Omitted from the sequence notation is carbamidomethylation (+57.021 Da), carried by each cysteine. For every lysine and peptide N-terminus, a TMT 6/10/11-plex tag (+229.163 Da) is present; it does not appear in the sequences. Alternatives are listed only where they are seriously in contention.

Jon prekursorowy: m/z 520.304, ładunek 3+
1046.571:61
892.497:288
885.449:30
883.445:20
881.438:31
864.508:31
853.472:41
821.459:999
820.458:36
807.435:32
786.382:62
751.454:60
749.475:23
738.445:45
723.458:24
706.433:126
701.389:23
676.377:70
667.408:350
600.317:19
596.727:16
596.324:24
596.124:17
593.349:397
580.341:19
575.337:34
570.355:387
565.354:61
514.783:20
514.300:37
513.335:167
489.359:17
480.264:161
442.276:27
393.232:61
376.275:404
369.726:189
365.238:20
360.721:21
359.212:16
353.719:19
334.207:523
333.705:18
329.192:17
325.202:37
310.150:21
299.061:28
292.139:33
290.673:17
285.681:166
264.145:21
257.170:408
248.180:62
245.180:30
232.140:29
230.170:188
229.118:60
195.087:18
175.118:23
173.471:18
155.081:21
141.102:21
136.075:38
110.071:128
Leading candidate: YSILDAPGHK
Confidence in the match: 0.99
Mods: only the fixed ones | Calculated mass: 1557.8921 Da | Intensity explained: 84% | Protein: Elongation factor 1-alpha (CTHT_0042620, G0SAK6) | Location: 369-378 | Protein's organism: Chaetomium thermophilum | Neutral mass: 1557.890 Da | Stretches of unproven order: none
Peaks accounted for: 110.071: immonium H, 136.075: immonium Y, 155.081: PG internal, 195.087: GH internal, 229.118: LD internal, 230.170: intact tag, 257.170: y2++, 285.681: y3++, 292.139: PGH internal, 334.207: y4++, 365.238: a1, 369.726: y5++, 376.275: y1, 393.232: b1, 480.264: b2, 513.335: y2, 514.300: precursor-H2O+++, 565.354: a3, 570.355: y3, 575.337: b3-H2O, 593.349: b3, 667.408: y4, 706.433: b4, 738.445: y5, 821.459: b5, 853.472: y6, 892.497: b6, 1046.571: b8
Probably mixed in: EPSGEGVYALGPR, charge 3, m/z 520.95; its peaks: 175.118: y1, 329.192: y3, 442.276: y4, 600.317: b4, 676.377: y6, 786.382: b6, 885.449: b7

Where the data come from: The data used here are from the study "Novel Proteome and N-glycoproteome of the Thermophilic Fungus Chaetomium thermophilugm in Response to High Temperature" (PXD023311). Material from Thermochaetoides thermophila was analysed. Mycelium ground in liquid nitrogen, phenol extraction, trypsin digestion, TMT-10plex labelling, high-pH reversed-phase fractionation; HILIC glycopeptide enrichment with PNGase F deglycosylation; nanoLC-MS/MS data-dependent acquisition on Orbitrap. The sample: strain: CGMCC 3.17990; material: mycelium; medium: CCM medium; time: 3 days growth; temperature: 30, 50 and 55 °C mixed in one TMT set; fraction: 11. Proteins were digested with trypsin. Mass spectrometer: Q Exactive Plus. Fragmentation method: HCD.